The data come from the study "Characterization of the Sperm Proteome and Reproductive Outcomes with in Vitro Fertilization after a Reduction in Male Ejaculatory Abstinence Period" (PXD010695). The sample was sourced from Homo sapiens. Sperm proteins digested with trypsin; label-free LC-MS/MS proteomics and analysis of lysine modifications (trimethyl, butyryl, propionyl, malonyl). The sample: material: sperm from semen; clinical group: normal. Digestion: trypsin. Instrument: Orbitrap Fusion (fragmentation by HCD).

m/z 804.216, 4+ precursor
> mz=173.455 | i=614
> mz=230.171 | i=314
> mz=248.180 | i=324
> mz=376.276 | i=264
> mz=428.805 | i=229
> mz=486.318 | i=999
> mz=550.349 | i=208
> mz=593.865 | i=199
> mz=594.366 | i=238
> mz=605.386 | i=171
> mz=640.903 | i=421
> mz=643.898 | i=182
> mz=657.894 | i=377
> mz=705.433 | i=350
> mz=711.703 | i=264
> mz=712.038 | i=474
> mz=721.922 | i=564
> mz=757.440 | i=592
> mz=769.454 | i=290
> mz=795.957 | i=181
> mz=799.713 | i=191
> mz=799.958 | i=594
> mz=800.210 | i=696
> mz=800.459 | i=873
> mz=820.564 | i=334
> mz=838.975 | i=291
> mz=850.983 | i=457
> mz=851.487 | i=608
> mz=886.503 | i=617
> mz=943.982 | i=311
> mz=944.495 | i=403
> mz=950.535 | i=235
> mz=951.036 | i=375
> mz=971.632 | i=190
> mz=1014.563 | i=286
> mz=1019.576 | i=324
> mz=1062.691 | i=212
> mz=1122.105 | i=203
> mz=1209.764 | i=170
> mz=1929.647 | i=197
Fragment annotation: intact tag = 230.17; y1+ = 376.28; b4++ = 428.81; b5++ = 486.32; b6++ = 550.35; b7++ = 593.87; b7++ isotope = 594.37; y6++ = 605.39; y7++ = 640.90; b8++ = 657.89; b9++ = 721.92; b10++ = 757.44; y9++ = 769.45; p-H2O++++ = 799.71; p-NH3++++ = 799.96; p-NH3++++ isotope = 800.21; p-NH3++++ 2nd isotope = 800.46; y3+ = 820.56; b11++ = 838.98; y10++ = 850.98; y10++ isotope = 851.49; y11++ = 886.50; y12++ = 950.54; y12++ isotope = 951.04; b5+ = 971.63; y13++ = 1014.56; y5+ = 1062.69; y15++ = 1122.11; y6+ = 1209.76
Peptide: [TMT6plex]-K[TMT6plex]GIVDQSQQAYQEAFEISK[TMT6plex]K[TMT6plex]
Conf.: 99%
Molecular formula: C133[13C]16H241N31[15N]4O42
Monoisotopic mass: 3212.8217 Da
Explained intensity: 76%
Backbone bonds with an ion: 13 of 19
Taxon: Homo sapiens
Observed mass: 3212.835 Da
Residues whose order the peaks leave open: K1-V4, Q12-E13, E16-I17, S18-K19